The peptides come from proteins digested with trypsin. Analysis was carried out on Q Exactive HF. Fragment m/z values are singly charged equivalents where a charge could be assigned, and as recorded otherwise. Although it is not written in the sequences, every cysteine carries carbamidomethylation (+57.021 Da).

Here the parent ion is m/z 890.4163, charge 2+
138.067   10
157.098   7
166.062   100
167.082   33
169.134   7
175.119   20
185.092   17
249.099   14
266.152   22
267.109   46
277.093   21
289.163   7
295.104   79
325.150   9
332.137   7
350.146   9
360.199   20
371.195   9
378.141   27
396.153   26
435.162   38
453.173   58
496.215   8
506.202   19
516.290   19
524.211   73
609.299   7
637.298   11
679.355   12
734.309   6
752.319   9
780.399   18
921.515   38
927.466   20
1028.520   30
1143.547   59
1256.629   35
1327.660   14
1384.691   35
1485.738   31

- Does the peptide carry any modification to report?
  Yes, this peptide carries formylation on the N-terminus.

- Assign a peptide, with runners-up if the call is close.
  {"(+27.99)-HETGAIDTFTYGVANR": "fairly high"}

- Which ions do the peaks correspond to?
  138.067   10 a1
157.098   7 int GV
166.062   100 b1
167.082   33 unknown
169.134   7 unknown
175.119   20 y1
185.092   17 unknown
249.099   14 unknown
266.152   22 unknown
267.109   46 a2
277.093   21 b2-H2O
289.163   7 y2
295.104   79 b2
325.150   9 unknown
332.137   7 unknown
350.146   9 unknown
360.199   20 y3
371.195   9 unknown
378.141   27 b3-H2O
396.153   26 b3
435.162   38 b4-H2O
453.173   58 b4
496.215   8 a5
506.202   19 b5-H2O
516.290   19 y5
524.211   73 b5
609.299   7 a6
637.298   11 b6
679.355   12 y6
734.309   6 b7-H2O
752.319   9 b7
780.399   18 y7
921.515   38 unknown
927.466   20 y8
1028.520   30 y9
1143.547   59 y10
1256.629   35 y11
1327.660   14 y12
1384.691   35 y13
1485.738   31 y14

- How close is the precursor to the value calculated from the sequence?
  The expected m/z is 890.4185, making the error -2.4 ppm.

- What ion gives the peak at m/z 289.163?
  m/z 289.163 is assigned as y2, that is, the last 2 residues (NR), charge 1+.

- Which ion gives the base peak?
  At m/z 166.062: b1, corresponding to the first residue (H), charge 1+.